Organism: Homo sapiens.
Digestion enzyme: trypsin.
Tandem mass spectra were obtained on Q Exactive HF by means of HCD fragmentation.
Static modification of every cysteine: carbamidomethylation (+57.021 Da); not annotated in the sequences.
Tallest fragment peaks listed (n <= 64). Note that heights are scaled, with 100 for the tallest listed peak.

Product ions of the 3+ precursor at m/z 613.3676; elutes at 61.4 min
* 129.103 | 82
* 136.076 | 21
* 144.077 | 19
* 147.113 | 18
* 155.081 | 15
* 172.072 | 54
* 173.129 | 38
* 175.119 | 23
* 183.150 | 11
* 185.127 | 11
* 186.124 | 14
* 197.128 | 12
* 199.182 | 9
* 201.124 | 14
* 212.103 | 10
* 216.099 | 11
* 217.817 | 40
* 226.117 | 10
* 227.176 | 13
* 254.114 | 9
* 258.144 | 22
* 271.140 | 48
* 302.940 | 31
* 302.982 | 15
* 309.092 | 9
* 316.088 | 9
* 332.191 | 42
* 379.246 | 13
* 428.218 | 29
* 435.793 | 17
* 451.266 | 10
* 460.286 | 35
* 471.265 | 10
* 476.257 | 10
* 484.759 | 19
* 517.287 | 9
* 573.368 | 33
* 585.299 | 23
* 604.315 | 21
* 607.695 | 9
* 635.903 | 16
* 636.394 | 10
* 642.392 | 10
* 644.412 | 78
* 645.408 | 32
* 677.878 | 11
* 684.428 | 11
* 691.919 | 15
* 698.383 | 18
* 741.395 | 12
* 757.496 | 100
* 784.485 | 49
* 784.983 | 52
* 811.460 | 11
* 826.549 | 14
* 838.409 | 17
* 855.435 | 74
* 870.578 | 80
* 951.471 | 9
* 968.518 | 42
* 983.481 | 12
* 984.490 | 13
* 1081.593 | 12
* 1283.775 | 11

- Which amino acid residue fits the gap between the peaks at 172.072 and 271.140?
  The gap is 99.068, which matches valine (V), residue mass 99.068.

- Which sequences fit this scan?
  NGVGKVGDQILLAIKGQK
How sure: 99%

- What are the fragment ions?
  129.103  y1-H2O
144.077  a2
147.113  y1
172.072  b2
185.127  internal-LA
186.124  internal-GK
199.182  internal-IL-CO
227.176  internal-IL
254.114  b3-NH3
258.144  y2-NH3
271.140  b3
332.191  y3
379.246  y7²⁺
428.218  b9²⁺
435.793  y8²⁺
460.286  y4
476.257  b10-NH3²⁺
484.759  b10²⁺
573.368  y5
607.695  precursor-NH3³⁺
642.392  y12²⁺
644.412  y6
691.919  y13²⁺
757.496  y7
784.485  y15²⁺
784.983  y15²⁺ isotope
838.409  b9-NH3
855.435  b9
870.578  y8
951.471  b10-NH3
968.518  b10
1081.593  b11
1283.775  y12